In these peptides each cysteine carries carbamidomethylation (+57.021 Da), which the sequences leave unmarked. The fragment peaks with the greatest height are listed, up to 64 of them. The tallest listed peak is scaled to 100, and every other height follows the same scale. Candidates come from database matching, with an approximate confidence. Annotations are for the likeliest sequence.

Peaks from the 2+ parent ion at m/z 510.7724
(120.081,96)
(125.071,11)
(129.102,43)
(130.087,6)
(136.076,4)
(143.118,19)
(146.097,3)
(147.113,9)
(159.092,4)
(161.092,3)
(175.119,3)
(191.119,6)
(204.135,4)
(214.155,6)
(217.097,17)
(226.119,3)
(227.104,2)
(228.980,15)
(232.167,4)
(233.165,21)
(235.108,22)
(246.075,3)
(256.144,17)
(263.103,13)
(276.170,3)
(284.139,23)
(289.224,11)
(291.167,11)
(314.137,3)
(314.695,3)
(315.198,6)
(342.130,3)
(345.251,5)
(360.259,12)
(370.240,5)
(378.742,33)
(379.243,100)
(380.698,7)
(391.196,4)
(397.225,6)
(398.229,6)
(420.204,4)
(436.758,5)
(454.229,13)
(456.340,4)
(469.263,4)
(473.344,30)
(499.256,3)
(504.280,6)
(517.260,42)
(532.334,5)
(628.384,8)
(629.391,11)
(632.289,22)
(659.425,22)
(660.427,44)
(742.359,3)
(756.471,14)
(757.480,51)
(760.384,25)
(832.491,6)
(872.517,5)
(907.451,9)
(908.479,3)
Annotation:
m/z 147.11: y1+
m/z 204.14: y2+
m/z 291.17: y3+
m/z 420.20: y4+
m/z 517.26: y5+
m/z 632.29: y6+
m/z 760.38: y7+
m/z 380.70: y7++
m/z 907.45: y8+
m/z 454.23: y8++
m/z 504.28: b4+
m/z 129.10: y1-H2O+
m/z 130.09: y1-NH3+
m/z 499.26: y5-H2O+
m/z 233.17: a2+
m/z 314.14: PES internal
m/z 342.13: DPE internal
m/z 391.20: FKD internal
m/z 120.08: imm. F
Hits:
1) LFKDPESGK [high]
Mods: none
Formula: C46H73N11O15
Precursor mass error: +1.5 ppm
Intensity explained: 36%
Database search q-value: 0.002
Residues the ladder does not order: none

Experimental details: The sample: organism: Metallosphaera javensis; material: whole cells; treatment: none (host monoculture). Enzymatic digestion was performed using trypsin. Fragment spectra were generated by HCD and measured on Orbitrap Exploris 480.